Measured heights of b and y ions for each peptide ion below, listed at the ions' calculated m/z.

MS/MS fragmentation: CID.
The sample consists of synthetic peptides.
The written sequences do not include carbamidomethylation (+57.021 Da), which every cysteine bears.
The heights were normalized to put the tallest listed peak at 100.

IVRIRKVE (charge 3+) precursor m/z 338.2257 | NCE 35
148.060  18 <y(1)>
185.134  12 <b(3) 2+>
213.160  3 <b(2)>
319.727  18 <b(5) 2+>
369.261  26 <b(3)>
375.224  6 <y(3)>
383.774  53 <b(6) 2+>
400.759  21 <y(6) 2+>
433.308  74 <b(7) 2+>
450.293  100 <y(7) 2+>

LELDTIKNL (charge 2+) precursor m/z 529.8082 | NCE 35
243.134  65 <b(2)>
244.166  7 <y(4) 2+>
246.145  19 <y(2)>
352.203  2 <y(6) 2+>
356.218  16 <b(3)>
374.240  22 <y(3)>
407.239  3 <b(7) 2+>
408.745  4 <y(7) 2+>
464.261  32 <b(8) 2+>
471.245  52 <b(4)>
473.266  21 <y(8) 2+>
487.324  18 <y(4)>
572.293  11 <b(5)>
588.372  19 <y(5)>
685.377  35 <b(6)>
703.398  34 <y(6)>
813.472  20 <b(7)>
816.483  100 <y(7)>
927.515  16 <b(8)>
945.525  10 <y(8)>

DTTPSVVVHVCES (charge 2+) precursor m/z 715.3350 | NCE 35
217.082  2 <b(2)>
318.130  2 <b(3)>
395.123  10 <y(3)>
464.731  2 <y(8) 2+>
468.743  2 <b(9) 2+>
494.192  4 <y(4)>
502.214  1 <b(5)>
508.247  2 <y(9) 2+>
518.277  1 <b(10) 2+>
556.774  77 <y(10) 2+>
598.292  47 <b(11) 2+>
601.283  13 <b(6)>
607.298  35 <y(11) 2+>
631.250  30 <y(5)>
657.822  17 <y(12) 2+>
662.814  100 <b(12) 2+>
700.351  24 <b(7)>
730.319  16 <y(6)>
799.420  10 <b(8)>
829.387  34 <y(7)>
928.456  6 <y(8)>
936.479  5 <b(9)>
1015.488  5 <y(9)>
1035.547  16 <b(10)>
1112.541  46 <y(10)>
1195.578  13 <b(11)>
1213.588  4 <y(11)>

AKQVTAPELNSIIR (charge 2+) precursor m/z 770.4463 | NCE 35
328.198  5 <b(3)>
427.266  8 <b(4)>
471.274  4 <y(8) 2+>
488.319  2 <y(4)>
528.314  6 <b(5)>
599.351  24 <b(6)>
602.362  3 <y(5)>
670.880  4 <y(12) 2+>
696.404  3 <b(7)>
715.446  4 <y(6)>
734.928  3 <y(13) 2+>
825.446  1 <b(8)>
844.489  2 <y(7)>
938.531  2 <b(9)>
941.541  100 <y(8)>
1012.579  31 <y(9)>
1113.626  43 <y(10)>
1212.695  16 <y(11)>
1340.753  8 <y(12)>
1365.774  2 <b(13)>